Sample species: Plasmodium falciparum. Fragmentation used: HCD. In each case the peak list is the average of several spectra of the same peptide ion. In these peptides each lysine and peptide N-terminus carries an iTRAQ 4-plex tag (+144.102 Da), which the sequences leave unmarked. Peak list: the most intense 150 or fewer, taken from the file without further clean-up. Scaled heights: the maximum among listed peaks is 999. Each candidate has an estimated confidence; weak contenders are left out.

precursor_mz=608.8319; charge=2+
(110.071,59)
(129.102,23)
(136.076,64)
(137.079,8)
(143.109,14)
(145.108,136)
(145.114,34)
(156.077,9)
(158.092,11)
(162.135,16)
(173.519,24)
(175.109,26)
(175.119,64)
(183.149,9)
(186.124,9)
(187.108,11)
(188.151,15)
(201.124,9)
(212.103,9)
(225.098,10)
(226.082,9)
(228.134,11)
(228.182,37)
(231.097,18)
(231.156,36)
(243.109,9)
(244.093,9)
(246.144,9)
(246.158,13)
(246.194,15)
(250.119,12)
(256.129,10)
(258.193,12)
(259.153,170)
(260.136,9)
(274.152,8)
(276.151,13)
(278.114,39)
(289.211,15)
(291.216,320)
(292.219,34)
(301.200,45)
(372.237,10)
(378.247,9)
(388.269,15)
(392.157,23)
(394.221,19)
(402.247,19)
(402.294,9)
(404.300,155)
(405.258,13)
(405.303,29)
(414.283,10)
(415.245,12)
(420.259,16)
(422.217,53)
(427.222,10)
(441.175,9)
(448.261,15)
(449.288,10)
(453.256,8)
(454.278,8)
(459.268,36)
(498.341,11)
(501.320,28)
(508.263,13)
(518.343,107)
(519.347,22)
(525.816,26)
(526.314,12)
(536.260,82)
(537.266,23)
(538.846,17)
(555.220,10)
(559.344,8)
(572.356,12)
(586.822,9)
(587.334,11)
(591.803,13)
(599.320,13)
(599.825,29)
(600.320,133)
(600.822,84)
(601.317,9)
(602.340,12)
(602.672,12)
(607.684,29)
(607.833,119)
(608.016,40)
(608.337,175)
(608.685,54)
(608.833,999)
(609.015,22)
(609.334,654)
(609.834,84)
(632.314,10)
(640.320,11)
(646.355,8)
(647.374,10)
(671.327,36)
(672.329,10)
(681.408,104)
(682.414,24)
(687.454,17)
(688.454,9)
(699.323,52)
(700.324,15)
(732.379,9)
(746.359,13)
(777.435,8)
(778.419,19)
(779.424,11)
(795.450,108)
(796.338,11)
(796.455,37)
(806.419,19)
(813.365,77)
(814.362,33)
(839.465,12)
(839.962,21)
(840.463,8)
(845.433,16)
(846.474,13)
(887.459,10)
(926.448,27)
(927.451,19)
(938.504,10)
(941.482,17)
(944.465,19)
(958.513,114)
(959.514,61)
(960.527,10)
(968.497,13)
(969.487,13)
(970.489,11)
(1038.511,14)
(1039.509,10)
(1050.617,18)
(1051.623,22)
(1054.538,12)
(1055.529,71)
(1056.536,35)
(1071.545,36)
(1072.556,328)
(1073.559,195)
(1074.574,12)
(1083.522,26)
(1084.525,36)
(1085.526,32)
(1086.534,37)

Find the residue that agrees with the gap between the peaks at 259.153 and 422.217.
The match is tyrosine (Y): gap 163.064, residue mass 163.063.

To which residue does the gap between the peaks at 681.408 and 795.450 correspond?
Here the gap is 114.042, a match for asparagine (N) with its residue mass of 114.043.

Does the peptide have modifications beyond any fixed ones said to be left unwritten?
No.

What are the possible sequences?
NYNYNLK
Confidence: 99%

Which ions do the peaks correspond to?
608.833 prec^2, 609.334 prec^2+i, 291.216 y1, 259.153 b1, 404.300 y2, 145.108 whole tag, 600.320 prec-17^2, 958.513 y6, 795.450 y5, 518.343 y3, 681.408 y4, 600.822 prec-17^2+i, 609.834 prec^2+2i, 536.260 b3, 813.365 b5, 136.076 imm. Y, 959.514 y6+i, 422.217 b2, 699.323 b4, 278.114 internal YN, 796.455 y5+i, 231.156 a1, 671.327 a4, 292.219 y1+i, 814.362 b5+i, 405.303 y2+i, 599.825 prec-18^2, 501.320 y3-17, 926.448 b6, 682.414 y4+i, 537.266 b3+i, 392.157 internal NYN, 519.347 y3+i, 394.221 a2, 778.419 y5-17, 927.451 b6+i, 941.482 y6-17, 700.324 b4+i, 508.263 a3, 250.119 internal YN-28, 228.134 internal NL, 779.424 y5-17+i, 796.338 b5-17, 960.527 y6+2i, 672.329 a4+i, 555.220 internal YNYN, 441.175 internal YNY, 601.317 prec-17^2+2i, 137.079 imm. Y+i

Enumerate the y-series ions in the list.
y1, y2, y3, y4, y5 and y6.

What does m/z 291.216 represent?
The ion y1 gives the peak at m/z 291.216; it corresponds to the last residue (K), charge 1+.

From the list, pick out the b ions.
b1, b2, b3, b4, b5 and b6.